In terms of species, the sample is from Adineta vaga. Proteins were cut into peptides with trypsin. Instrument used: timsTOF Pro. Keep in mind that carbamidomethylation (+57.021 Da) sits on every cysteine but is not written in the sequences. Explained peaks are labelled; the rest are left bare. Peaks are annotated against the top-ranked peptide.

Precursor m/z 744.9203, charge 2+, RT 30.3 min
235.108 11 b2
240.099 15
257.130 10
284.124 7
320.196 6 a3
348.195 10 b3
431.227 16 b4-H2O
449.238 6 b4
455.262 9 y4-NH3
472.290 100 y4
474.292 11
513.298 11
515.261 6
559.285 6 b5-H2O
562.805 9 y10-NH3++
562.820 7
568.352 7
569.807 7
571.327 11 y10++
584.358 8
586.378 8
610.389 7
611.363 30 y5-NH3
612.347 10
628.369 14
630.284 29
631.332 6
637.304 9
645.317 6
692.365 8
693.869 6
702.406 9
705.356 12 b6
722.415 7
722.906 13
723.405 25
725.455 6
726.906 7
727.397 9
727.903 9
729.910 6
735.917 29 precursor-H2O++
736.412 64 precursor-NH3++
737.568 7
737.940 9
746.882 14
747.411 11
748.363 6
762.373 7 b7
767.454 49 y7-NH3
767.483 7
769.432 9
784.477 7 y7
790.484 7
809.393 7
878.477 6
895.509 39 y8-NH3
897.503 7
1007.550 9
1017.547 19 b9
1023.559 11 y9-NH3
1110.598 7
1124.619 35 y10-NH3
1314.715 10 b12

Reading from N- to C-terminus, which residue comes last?
R = arginine.

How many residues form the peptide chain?
The peptide has 13 residues.

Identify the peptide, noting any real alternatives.
SFITQQGVRPVTR
Conf.: 99%